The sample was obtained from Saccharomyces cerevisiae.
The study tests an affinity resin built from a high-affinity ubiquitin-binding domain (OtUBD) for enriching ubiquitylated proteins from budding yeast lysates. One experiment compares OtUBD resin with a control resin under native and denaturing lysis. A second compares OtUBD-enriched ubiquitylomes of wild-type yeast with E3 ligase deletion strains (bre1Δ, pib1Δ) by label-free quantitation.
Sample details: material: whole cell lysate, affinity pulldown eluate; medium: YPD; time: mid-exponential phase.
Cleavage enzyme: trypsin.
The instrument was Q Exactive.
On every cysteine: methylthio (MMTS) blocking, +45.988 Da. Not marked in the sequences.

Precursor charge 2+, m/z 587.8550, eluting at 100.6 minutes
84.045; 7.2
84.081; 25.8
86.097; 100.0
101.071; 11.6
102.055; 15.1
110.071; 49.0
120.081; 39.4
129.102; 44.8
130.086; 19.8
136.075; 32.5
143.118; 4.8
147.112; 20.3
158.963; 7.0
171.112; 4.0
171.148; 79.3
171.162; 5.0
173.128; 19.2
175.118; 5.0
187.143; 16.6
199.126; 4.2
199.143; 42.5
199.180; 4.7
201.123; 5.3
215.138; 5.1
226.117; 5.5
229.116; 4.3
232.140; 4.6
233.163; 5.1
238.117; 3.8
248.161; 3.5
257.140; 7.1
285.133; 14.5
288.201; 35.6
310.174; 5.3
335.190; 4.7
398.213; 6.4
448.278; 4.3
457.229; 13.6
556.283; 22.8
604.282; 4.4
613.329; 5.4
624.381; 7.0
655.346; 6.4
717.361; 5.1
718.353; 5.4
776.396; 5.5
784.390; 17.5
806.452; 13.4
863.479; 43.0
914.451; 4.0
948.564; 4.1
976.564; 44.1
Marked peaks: 84.081 K-NH3 immonium, 86.097 L/I immonium, 129.102 y1-H2O, 130.086 y1-NH3, 143.118 internal-LG-CO, 147.112 y1, 171.112 internal-LG, 171.148 a2, 173.128 internal-SI-CO, 199.143 b2, 201.123 internal-SI, 248.161 y2, 335.190 y3, 448.278 y4, 806.452 y8, 863.479 y9, 976.564 y10
Best hit: VVLGGTSILSTK - 0.99
Mods: none | Formula: C52H95N13O17 | Calculated monoisotopic mass: 1173.6969 Da | Backbone bonds with an ion: 7 of 11 | Protein: Vacuolar protein sorting-associated protein 45 (VPS45, P38932) | Organism: Saccharomyces cerevisiae | Precursor neutral mass: 1173.695 Da | Order not shown by the fragments: G5-I8